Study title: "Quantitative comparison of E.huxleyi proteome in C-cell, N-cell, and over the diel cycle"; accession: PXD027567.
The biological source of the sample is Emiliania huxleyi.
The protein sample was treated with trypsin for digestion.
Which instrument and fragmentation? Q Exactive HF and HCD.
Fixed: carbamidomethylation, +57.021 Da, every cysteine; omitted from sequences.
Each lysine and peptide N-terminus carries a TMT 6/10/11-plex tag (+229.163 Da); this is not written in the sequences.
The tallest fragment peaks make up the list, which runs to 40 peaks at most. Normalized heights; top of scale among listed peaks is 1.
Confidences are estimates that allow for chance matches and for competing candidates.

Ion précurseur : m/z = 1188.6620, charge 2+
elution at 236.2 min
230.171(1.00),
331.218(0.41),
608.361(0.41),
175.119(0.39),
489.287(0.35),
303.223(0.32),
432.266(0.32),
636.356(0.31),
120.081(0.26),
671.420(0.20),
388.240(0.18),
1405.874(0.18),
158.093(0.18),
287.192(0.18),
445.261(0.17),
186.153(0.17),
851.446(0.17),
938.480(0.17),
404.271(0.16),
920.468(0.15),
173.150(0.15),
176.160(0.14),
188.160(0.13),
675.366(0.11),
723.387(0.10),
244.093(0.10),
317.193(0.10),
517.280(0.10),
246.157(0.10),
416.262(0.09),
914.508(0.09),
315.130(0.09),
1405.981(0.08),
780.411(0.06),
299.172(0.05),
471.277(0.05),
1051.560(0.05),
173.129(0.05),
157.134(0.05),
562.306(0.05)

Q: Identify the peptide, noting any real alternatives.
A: TTGFSGASLANLLNEAAIVAAR - 99%

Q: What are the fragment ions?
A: y1 = 175.119, y2 = 246.157, y3 = 317.193, y4 = 416.262, y7 = 671.420, y9 = 914.508, b1 = 331.218, b2 = 432.266, b3 = 489.287, b4 = 636.356, b5 = 723.387, b6 = 780.411, b7 = 851.446, b8 = 938.480, b9 = 1051.560, y1-NH3 = 158.093, b3-H2O = 471.277, b8-H2O = 920.468, a1 = 303.223, a2 = 404.271, a4 = 608.361, int(NE) = 244.093, int(LAN) = 299.172, int(NEA) = 315.130, immonium F = 120.081, cleaved tag = 230.171

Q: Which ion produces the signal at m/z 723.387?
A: The ion b5 accounts for m/z 723.387: the first 5 residues (TTGFS), charge 1+.

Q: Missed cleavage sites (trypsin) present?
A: Zero.